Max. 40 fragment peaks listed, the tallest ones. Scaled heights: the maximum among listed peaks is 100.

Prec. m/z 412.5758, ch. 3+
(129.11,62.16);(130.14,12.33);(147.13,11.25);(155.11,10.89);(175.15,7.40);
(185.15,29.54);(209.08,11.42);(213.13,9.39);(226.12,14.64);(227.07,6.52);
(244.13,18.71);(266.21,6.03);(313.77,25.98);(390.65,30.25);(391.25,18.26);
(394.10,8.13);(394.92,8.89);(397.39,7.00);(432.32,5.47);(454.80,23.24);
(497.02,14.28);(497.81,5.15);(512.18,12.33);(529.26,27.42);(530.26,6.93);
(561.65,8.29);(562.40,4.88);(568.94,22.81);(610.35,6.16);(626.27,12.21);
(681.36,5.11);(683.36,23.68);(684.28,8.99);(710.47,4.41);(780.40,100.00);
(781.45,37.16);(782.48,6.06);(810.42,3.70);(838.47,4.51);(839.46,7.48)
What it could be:
1. VLDKPGPPASVR | almost certain, 99%
Mods: none; Explained intensity: 60%; Backbone bonds with an ion: 9 of 11; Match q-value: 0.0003; Measured neutral mass: 1234.706 Da
Assigned peaks: y1 +R 175.15, y4 +ASV 432.32, y5 +P 529.26, y6 +P 626.27, y6 2+ 313.77, y7 +G 683.36, y8 +P 780.40, y8 2+ 390.65, y9 2+ +K 454.80, y11 2+ +LD 568.94, b2 +VL 213.13, b6 610.35, a2 185.15, y10 2+ or y5-NH3 512.18, y5 M+1 530.26, y7 M+1 684.28, y8 M+1 781.45

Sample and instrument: The biological material was derived from Danio rerio. Recorded for this sample: material: extracellular vesicles. The peptides come from proteins digested with trypsin. The peptide ions were fragmented by HCD; the mass spectrometer was LTQ Orbitrap. MS2 resolution: low (0.5 m/z tolerance).